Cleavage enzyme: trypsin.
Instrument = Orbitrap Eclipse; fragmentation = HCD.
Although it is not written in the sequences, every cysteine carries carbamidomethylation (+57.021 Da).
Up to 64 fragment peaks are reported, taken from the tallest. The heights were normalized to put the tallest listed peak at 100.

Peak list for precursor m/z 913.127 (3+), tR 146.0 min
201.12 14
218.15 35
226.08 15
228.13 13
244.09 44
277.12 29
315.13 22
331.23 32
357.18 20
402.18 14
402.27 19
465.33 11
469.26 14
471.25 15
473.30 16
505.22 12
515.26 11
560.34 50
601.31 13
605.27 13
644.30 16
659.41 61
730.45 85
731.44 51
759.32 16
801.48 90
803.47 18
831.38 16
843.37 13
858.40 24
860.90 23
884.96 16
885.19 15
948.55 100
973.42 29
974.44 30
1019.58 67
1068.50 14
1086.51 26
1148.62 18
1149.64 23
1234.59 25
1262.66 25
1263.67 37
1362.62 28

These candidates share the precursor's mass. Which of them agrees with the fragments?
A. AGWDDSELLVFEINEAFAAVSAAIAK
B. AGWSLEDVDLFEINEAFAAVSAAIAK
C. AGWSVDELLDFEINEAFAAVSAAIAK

B fits best. The number of matched b and y ions is 14 for A, 20 for B and 16 for C.

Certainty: secure
Assignments:
- 201.12: y2-NH3
- 218.15: y2
- 226.08: internal-NE-H2O
- 228.13: internal-IN
- 244.09: internal-NE
- 277.12: internal-FE
- 315.13: internal-NEA
- 331.23: y3
- 357.18: internal-EIN
- 402.18: b4
- 402.27: y4
- 473.30: y5
- 505.22: internal-DLFE
- 515.26: b5
- 560.34: y6
- 644.30: b6
- 659.41: y7
- 730.45: y8
- 759.32: b7
- 801.48: y9
- 858.40: b8
- 948.55: y10
- 973.42: b9
- 1019.58: y11
- 1068.50: b10-H2O
- 1086.51: b10
- 1148.62: y12
- 1262.66: y13
- 1362.62: b12